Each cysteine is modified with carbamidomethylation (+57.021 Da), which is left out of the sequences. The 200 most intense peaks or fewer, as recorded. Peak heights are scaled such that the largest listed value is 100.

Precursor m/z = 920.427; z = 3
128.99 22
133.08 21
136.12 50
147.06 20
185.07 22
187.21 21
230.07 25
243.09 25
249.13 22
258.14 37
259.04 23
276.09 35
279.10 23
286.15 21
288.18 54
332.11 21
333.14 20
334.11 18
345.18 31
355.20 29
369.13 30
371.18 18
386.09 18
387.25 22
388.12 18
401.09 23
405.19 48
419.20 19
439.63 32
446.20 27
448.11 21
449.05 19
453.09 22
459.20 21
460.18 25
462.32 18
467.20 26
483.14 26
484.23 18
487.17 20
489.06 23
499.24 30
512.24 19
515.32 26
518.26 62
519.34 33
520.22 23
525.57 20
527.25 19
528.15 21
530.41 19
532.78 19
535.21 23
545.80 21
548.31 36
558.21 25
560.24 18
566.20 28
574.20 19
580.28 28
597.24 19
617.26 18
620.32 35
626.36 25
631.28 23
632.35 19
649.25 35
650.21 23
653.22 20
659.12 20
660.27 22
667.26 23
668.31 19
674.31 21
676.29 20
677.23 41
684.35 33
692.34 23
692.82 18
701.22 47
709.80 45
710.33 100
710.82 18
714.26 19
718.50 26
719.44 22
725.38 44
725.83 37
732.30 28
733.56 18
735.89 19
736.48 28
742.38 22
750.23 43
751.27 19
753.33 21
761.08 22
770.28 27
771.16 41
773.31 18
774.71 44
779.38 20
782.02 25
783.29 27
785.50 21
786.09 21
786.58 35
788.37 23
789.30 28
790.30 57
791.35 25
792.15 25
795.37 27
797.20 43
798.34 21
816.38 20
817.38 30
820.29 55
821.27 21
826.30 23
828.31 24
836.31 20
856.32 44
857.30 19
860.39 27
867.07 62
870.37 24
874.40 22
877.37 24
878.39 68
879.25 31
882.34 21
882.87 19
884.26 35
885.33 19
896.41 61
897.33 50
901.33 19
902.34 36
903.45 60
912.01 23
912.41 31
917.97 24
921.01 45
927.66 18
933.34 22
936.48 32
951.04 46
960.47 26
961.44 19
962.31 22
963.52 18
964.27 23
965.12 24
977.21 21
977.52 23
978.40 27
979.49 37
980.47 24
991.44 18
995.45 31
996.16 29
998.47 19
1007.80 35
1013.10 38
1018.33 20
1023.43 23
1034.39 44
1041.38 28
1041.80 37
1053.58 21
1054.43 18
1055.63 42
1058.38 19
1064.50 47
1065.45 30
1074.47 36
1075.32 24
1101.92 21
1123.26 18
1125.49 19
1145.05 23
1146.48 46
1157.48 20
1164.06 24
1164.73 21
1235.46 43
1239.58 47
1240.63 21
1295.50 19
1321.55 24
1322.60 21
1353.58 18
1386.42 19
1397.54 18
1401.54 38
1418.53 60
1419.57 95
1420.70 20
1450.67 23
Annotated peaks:
| m/z | ion |
|---|---|
| 147.06 | y1 |
| 276.09 | y2 |
| 405.19 | y3 |
| 518.26 | y4 |
| 631.28 | y5 |
| 649.25 | b6-H2O |
| 667.26 | b6 |
| 710.33 | y13^2 |
| 742.38 | y6-NH3 |
| 790.30 | y14^2 |
| 816.38 | y7 |
| 878.39 | b8-H2O |
| 879.25 | b8-H2O 13C |
| 882.87 | y16^2 |
| 896.41 | b8 |
| 903.45 | y8 |
| 960.47 | y9 |
| 961.44 | y9 13C |
| 978.40 | b9-NH3 |
| 995.45 | b9 |
| 1074.47 | y10 |
| 1075.32 | y10 13C |
| 1164.06 | y21^2 |
| 1321.55 | y12 |
| 1322.60 | y12 13C |
| 1418.53 | y13 |
Candidate: TPFSSFTQVSVCPSCNGSGQIIEEK - 99%
Mods: only the fixed ones; Monoisotopic mass: 2758.2578 Da; Explained intensity: 17%; Backbone bonds with an ion: 16 of 24; Protein match: Chaperone protein DnaJ (dnaJ, Q114R3); Taxon: Trichodesmium erythraeum; Neutral mass: 2758.259 Da

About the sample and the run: This sample is of Trichodesmium erythraeum IMS101 origin. Conditions of this sample: strain: IMS101. Digestion protease: trypsin. Instrument = Orbitrap Fusion. Fragment masses are of low resolution, good to about 0.5 m/z.